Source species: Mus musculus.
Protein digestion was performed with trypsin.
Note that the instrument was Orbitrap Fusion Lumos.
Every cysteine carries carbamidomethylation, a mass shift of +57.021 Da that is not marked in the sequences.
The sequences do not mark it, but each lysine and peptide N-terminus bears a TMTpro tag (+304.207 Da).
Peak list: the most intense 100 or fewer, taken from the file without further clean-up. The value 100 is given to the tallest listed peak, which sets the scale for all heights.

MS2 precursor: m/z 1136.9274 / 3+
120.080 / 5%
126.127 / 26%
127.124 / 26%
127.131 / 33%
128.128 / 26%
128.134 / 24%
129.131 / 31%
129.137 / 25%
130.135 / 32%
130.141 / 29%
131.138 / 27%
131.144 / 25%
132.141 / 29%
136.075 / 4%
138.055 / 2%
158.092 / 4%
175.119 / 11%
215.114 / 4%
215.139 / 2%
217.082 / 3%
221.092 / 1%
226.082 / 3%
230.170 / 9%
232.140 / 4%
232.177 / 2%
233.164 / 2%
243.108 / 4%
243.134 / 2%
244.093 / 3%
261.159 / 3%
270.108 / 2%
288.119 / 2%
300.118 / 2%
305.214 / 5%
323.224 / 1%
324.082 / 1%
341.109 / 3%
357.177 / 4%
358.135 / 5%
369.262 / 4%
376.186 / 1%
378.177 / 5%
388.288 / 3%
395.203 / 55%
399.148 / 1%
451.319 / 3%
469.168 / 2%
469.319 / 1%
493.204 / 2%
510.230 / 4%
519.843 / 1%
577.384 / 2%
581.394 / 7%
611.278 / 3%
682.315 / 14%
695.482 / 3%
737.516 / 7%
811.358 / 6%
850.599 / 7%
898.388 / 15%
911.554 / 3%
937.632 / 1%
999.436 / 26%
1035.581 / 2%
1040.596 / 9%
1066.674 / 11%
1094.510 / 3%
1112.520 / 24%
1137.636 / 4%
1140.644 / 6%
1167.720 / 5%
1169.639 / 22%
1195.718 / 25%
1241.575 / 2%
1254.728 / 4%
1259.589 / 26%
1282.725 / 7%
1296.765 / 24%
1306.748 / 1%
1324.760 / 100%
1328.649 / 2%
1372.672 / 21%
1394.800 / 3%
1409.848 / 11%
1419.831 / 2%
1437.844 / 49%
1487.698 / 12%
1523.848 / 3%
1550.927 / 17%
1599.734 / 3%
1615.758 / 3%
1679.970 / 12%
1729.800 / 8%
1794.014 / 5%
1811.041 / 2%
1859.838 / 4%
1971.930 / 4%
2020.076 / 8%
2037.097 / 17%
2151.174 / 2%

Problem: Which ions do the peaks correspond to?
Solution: 120.080 -> immonium F | 126.127 -> reporter ion | 127.124 -> reporter ion | 127.131 -> reporter ion | 128.128 -> reporter ion | 128.134 -> reporter ion | 129.131 -> reporter ion | 129.137 -> reporter ion | 130.135 -> reporter ion | 130.141 -> reporter ion | 131.138 -> reporter ion | 131.144 -> reporter ion | 132.141 -> reporter ion | 136.075 -> immonium Y | 158.092 -> y_1-NH3+ | 175.119 -> y_1+ | 215.114 -> y_2-NH3+ | 215.139 -> internal-LT | 217.082 -> internal-SE | 221.092 -> internal-YG | 226.082 -> internal-EN-H2O | 232.140 -> y_2+ | 233.164 -> internal-LF-CO | 243.108 -> internal-NQ | 243.134 -> internal-EI | 244.093 -> internal-EN | 261.159 -> internal-LF | 270.108 -> internal-SEA-H2O | 288.119 -> internal-SEA | 305.214 -> cleaved tag | 357.177 -> internal-LEN | 358.135 -> internal-NQD | 369.262 -> b_1++ | 376.186 -> internal-DLF | 378.177 -> y_3-NH3+ | 395.203 -> y_3+ | 469.319 -> b_3++ | 493.204 -> y_4-NH3+ | 510.230 -> y_4+ | 611.278 -> y_5+ | 682.315 -> y_6+ | 737.516 -> b_1+ | 811.358 -> y_7+ | 850.599 -> b_2+ | 898.388 -> y_8+ | 937.632 -> b_3+ | 999.436 -> y_9+ | 1066.674 -> b_4+ | 1094.510 -> y_10-H2O+ | 1112.520 -> y_10+ | 1167.720 -> a_5+ | 1195.718 -> b_5+ | 1241.575 -> y_11-H2O+ | 1259.589 -> y_11+ | 1296.765 -> a_6+ | 1306.748 -> b_6-H2O+ | 1324.760 -> b_6+ | 1372.672 -> y_12+ | 1409.848 -> a_7+ | 1419.831 -> b_7-H2O+ | 1437.844 -> b_7+ | 1487.698 -> y_13+ | 1550.927 -> b_8+ | 1615.758 -> y_14+ | 1679.970 -> b_9+ | 1729.800 -> y_15+ | 1794.014 -> b_10+ | 1971.930 -> y_17+ | 2020.076 -> b_12-NH3+ | 2037.097 -> b_12+

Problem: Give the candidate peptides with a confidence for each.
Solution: KLSEEEILENQDLFLTSEATDYGR
P(correct): 99%
Other possibilities: none found

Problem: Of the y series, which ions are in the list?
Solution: y1, y2, y3, y4, y5, y6, y7, y8, y9, y10, y11, y12, y13, y14, y15 and y17.